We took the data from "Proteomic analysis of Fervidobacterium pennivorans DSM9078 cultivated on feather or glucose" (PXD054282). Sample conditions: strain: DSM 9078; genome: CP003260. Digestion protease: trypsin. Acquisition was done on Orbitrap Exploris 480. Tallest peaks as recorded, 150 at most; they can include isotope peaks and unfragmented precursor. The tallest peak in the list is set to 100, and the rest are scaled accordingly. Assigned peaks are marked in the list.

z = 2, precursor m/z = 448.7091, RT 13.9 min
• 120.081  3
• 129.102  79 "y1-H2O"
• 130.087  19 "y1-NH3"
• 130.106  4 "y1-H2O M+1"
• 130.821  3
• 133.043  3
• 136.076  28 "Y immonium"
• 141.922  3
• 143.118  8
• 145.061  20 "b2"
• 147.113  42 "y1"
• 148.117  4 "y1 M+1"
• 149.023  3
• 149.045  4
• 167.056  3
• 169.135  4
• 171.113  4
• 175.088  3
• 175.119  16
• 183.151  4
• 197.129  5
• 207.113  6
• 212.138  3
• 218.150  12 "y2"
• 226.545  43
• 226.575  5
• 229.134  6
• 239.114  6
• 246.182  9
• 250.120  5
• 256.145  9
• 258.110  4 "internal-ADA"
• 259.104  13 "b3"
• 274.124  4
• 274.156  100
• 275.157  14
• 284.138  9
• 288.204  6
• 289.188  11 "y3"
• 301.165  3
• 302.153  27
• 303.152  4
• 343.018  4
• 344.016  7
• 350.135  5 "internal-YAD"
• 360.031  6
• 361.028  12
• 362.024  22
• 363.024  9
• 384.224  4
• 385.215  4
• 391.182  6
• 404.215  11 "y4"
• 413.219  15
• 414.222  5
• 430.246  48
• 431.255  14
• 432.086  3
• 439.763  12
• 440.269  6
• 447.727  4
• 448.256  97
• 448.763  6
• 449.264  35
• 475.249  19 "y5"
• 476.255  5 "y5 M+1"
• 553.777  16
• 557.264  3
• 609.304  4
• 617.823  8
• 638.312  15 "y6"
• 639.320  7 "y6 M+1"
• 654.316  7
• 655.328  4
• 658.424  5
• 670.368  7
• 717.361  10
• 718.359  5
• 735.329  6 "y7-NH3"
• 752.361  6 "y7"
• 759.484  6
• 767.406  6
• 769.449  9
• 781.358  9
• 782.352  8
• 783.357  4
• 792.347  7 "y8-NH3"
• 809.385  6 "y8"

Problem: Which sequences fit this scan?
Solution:
- SGNYADAAK (0.99)

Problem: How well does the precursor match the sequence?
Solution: The theoretical m/z is 448.7091, which gives an error of +0.1 ppm.